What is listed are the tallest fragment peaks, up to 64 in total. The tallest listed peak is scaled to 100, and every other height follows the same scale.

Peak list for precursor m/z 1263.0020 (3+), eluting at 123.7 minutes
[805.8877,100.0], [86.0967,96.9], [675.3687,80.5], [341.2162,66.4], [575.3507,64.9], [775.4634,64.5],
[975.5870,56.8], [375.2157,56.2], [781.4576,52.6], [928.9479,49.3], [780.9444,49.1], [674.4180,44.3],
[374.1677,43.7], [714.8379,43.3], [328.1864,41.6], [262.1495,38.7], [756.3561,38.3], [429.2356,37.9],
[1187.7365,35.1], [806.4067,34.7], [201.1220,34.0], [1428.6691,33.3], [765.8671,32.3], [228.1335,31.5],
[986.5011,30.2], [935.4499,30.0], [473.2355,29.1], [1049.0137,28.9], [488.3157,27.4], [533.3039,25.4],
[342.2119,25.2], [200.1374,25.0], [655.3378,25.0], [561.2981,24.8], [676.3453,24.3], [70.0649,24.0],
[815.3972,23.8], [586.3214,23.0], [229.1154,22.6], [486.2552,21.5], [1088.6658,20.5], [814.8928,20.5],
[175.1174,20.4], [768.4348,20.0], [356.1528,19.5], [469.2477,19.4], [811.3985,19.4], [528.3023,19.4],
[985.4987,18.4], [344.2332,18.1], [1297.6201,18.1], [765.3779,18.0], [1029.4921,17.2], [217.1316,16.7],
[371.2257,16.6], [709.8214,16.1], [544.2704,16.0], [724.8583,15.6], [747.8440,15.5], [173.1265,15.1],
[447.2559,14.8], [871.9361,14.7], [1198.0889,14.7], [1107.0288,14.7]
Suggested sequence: NLIGYNPEENANVTVLDLSGIPFEVLSITVSLISR
Confidence in the match: fairly confident
Modified residues: none; Chemical formula: C170H276N42O55; Calculated mass: 3786.0091 Da; Precursor mass error: -6.6 ppm; From protein: Helicase HerA central domain-containing protein (PP_4448, Q88EL4); Residues: 378-412; Protein's organism: Pseudomonas putida; Neutral mass: 3785.984 Da
Annotation:
[805.8877,100.0] ?, [86.0967,96.9] imm L/I, [675.3687,80.5] ?, [341.2162,66.4] b3+, [575.3507,64.9] y5+, [775.4634,64.5] y7+,
[975.5870,56.8] y9+, [375.2157,56.2] ?, [781.4576,52.6] ?, [928.9479,49.3] ?, [780.9444,49.1] y14++, [674.4180,44.3] y6+,
[374.1677,43.7] internal PFE, [714.8379,43.3] ?, [328.1864,41.6] internal VLD, [262.1495,38.7] y2+, [756.3561,38.3] ?, [429.2356,37.9] internal TVLD,
[1187.7365,35.1] y11+, [806.4067,34.7] ?, [201.1220,34.0] ?, [1428.6691,33.3] b13+, [765.8671,32.3] ?, [228.1335,31.5] b2+,
[986.5011,30.2] ?, [935.4499,30.0] ?, [473.2355,29.1] internal PFEV, [1049.0137,28.9] ?, [488.3157,27.4] y4+, [533.3039,25.4] a5+,
[342.2119,25.2] ?, [200.1374,25.0] a2+, [655.3378,25.0] ?, [561.2981,24.8] b5+, [676.3453,24.3] ?, [70.0649,24.0] imm P,
[815.3972,23.8] ?, [586.3214,23.0] internal PFEVL, [229.1154,22.6] ?, [486.2552,21.5] ?, [1088.6658,20.5] y10+, [814.8928,20.5] ?,
[175.1174,20.4] y1+, [768.4348,20.0] ?, [356.1528,19.5] ?, [469.2477,19.4] ?, [811.3985,19.4] ?, [528.3023,19.4] ?,
[985.4987,18.4] ?, [344.2332,18.1] ?, [1297.6201,18.1] ?, [765.3779,18.0] ?, [1029.4921,17.2] ?, [217.1316,16.7] ?,
[371.2257,16.6] internal LSGI, [709.8214,16.1] ?, [544.2704,16.0] b5-NH3+, [724.8583,15.6] ?, [747.8440,15.5] ?, [173.1265,15.1] ?,
[447.2559,14.8] internal LIGY, [871.9361,14.7] ?, [1198.0889,14.7] ?, [1107.0288,14.7] ?

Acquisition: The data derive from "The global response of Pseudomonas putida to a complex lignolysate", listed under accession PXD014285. Sample species: Pseudomonas putida KT2440. Recorded for this sample: strain: KT2440; material: cell pellet; time: 10 hours. Proteins were digested with trypsin. The mass spectrometer used for acquisition was 6550 iFunnel Q-TOF LC/MS.